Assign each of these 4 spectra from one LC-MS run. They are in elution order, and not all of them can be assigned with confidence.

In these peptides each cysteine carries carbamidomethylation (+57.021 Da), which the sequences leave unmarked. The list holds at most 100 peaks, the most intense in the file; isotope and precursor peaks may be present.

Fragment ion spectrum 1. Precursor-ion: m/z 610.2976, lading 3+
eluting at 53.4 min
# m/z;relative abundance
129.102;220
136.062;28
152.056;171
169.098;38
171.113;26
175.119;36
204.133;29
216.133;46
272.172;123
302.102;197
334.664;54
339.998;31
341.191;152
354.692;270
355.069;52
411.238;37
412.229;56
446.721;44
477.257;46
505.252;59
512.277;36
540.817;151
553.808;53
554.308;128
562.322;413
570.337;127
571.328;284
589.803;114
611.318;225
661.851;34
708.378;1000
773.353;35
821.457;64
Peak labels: 129.10: y1-H2O | 204.13: y2 | 341.19: y3 | 354.69: y7²⁺ | 411.24: y8²⁺ | 412.23: y4 | 505.25: int(PAQAH) | 708.38: y7 | 821.46: y8
What it could be:
  MSKPGS[+79.9663]PGSVIPAQAHGK, tentative
  MSKPGSPGS[+79.9663]VIPAQAHGK, speculative
  MS[+79.9663]KPGSPGSVIPAQAHGK, speculative
These differ only in where the modification sits.

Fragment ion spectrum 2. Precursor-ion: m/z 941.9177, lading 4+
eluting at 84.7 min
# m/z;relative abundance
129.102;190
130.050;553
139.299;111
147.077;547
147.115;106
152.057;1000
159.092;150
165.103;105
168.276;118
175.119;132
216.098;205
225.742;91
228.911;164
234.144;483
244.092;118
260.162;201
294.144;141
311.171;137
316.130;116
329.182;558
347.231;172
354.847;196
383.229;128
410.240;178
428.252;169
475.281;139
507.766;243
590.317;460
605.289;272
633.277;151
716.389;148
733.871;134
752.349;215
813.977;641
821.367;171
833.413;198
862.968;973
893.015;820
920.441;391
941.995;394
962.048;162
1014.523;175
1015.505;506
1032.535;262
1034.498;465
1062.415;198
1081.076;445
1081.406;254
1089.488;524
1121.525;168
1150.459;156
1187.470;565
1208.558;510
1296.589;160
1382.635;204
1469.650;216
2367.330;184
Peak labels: 129.10: y1-H2O | 147.12: y1 | 159.09: imm(W) | 216.10: b2 | 234.14: y2 | 311.17: b3-H2O | 329.18: b3 | 347.23: y3 | 410.24: b4-H2O | 428.25: b4 | 475.28: y4 | 507.77: b10-H2O²⁺ | 590.32: y5 | 605.29: int(PAHPMA) | 833.41: y7 | 920.44: y8 | 1014.52: b10-H2O | 1015.51: b10-NH3 | 1032.54: b10 | 1034.50: y9 | 1121.53: y10 | 1208.56: y11 | 1382.64: y13 | 1469.65: y14
What it could be:
  QSLVPAHPMAPPS[+79.9663]PSTTSSNNNSSSSSNSGWDQLSK, tentative
  QSLVPAHPMAPPSPS[+79.9663]TTSSNNNSSSSSNSGWDQLSK, speculative
  QSLVPAHPMAPPSPSTTS[+79.9663]SNNNSSSSSNSGWDQLSK, speculative
  QSLVPAHPMAPPSPSTTSS[+79.9663]NNNSSSSSNSGWDQLSK, speculative
These differ only in where the modification sits.

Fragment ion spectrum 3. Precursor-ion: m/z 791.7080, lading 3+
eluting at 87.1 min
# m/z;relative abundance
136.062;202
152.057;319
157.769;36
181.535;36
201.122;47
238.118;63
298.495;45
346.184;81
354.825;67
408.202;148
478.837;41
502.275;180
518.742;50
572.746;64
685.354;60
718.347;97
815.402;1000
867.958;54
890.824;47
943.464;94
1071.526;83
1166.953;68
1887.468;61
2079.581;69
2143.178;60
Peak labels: 346.18: y4 | 408.20: y9²⁺ | 502.28: y6 | 718.35: y8 | 815.40: y9 | 943.46: y10 | 1071.53: y11
What it could be:
  [+42.0106]-ADLDS[+79.9663]PPKLSGVQQPSEGVGGGR, tentative
  [+42.0106]-ADLDSPPKLS[+79.9663]GVQQPSEGVGGGR, speculative
These differ only in where the modification sits.

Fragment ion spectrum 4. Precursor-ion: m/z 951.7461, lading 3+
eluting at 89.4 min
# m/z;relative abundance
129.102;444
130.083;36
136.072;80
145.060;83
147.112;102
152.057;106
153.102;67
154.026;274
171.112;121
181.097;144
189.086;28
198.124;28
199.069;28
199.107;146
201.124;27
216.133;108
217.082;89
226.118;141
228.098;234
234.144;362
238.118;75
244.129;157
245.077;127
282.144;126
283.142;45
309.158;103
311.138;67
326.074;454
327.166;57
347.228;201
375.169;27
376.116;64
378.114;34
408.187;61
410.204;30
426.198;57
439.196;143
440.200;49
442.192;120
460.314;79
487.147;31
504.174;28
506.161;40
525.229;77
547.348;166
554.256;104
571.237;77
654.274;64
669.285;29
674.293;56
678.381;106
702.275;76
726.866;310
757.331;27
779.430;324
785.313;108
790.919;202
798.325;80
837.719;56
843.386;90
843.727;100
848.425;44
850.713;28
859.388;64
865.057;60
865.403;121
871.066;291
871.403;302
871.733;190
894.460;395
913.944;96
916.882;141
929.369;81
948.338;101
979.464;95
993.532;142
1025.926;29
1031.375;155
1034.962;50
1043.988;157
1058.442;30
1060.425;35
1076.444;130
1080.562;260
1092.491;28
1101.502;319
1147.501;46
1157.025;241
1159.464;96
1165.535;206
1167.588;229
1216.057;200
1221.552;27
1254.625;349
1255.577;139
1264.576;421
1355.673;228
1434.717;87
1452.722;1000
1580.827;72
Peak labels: 129.10: y1-H2O | 145.06: b2 | 147.11: y1 | 171.11: int(PT-CO) | 181.10: int(PT-H2O) | 189.09: int(TS) | 199.07: int(DT-H2O) | 199.11: int(PT) | 201.12: int(SL) | 216.13: y2-H2O | 217.08: int(DT) | 228.10: b3-H3PO4 | 234.14: y2 | 244.13: int(DK) | 245.08: int(DE) | 326.07: b3 | 327.17: int(PTQ) | 347.23: y3 | 375.17: int(MDK) | 376.12: int(DEM) | 378.11: int(MMD) | 426.20: b5-H3PO4 | 442.19: int(PTQD) | 460.31: y4 | 504.17: int(QDEM) | 506.16: b5-H2O | 547.35: y5 | 554.26: b6-H3PO4 | 571.24: int(PTQDE) | 669.29: b7-H3PO4 | 678.38: y6 | 702.28: int(PTQDEM) | 726.87: y14²⁺ | 779.43: y7 | 790.92: y15²⁺ | 798.33: b8-H3PO4 | 843.39: y23³⁺ | 843.73: y23³⁺ M+1 | 848.43: y16²⁺ | 894.46: y8 | 913.94: y17²⁺ | 929.37: b9-H3PO4 | 979.46: y18²⁺ | 993.53: y9 | 1043.99: y19²⁺ | 1080.56: y10 | 1092.49: y20-H2O²⁺ | 1101.50: y20²⁺ | 1157.03: y21-NH3²⁺ | 1165.54: y21²⁺ | 1167.59: y11 | 1216.06: y22²⁺ | 1254.63: y12 | 1255.58: y23-H2O²⁺ | 1264.58: y23²⁺ | 1355.67: y13 | 1434.72: y14-H2O | 1452.72: y14 | 1580.83: y15
What it could be:
  SGT[+79.9663]PTQDEMMDKPTSSSVDTMSLLSK, good
  S[+79.9663]GTPTQDEMMDKPTSSSVDTMSLLSK, speculative
These differ only in where the modification sits.

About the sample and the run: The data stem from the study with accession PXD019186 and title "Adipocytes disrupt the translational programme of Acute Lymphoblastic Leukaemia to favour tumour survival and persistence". Organism(s): Homo sapiens. Recorded for this sample: strain: Nalm-6; material: leukaemia cells isolated from co-culture; health: acute lymphoblastic leukaemia; medium: RPMI 1640 with 10% FBS; extract: phosphopeptides (TiO2 enrichment). enzyme=trypsin. The mass spectrometer was Q Exactive.